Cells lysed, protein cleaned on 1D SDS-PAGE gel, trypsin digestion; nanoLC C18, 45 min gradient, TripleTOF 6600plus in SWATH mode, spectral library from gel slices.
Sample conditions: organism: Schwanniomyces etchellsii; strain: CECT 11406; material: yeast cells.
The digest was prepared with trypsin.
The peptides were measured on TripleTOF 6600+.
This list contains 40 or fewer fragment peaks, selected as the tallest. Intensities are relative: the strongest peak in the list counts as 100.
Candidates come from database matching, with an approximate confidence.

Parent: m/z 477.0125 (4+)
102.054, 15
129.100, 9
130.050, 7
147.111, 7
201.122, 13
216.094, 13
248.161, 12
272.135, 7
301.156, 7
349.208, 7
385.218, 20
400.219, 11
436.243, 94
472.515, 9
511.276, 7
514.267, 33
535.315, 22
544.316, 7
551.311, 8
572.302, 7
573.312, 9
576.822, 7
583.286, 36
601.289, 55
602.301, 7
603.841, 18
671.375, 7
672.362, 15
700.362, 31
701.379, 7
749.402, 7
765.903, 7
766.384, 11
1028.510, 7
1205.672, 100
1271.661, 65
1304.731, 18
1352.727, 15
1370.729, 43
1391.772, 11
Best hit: DRIESVSQLKDVVSTTK (confidence 99%)
Mods: none
Elemental formula: C80H141N23O30
Mass error: -0.3 ppm
Share of listed intensity explained: 80%
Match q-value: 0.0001
Interpreted peaks:
102.054, 15 Imm-E
129.100, 9 none
130.050, 7 none
147.111, 7 y1
201.122, 13 none
216.094, 13 none
248.161, 12 y2
272.135, 7 b2
301.156, 7 b5++
349.208, 7 y3
385.218, 20 b3
400.219, 11 none
436.243, 94 y4
472.515, 9 p-H2O++++
511.276, 7 none
514.267, 33 b4
535.315, 22 y5
544.316, 7 none
551.311, 8 y10-NH3++
572.302, 7 none
573.312, 9 none
576.822, 7 none
583.286, 36 b5-H2O
601.289, 55 b5
602.301, 7 none
603.841, 18 none
671.375, 7 none
672.362, 15 a6
700.362, 31 b6
701.379, 7 none
749.402, 7 y7
765.903, 7 none
766.384, 11 none
1028.510, 7 none
1205.672, 100 y11
1271.661, 65 b11
1304.731, 18 y12
1352.727, 15 b12-H2O
1370.729, 43 b12
1391.772, 11 y13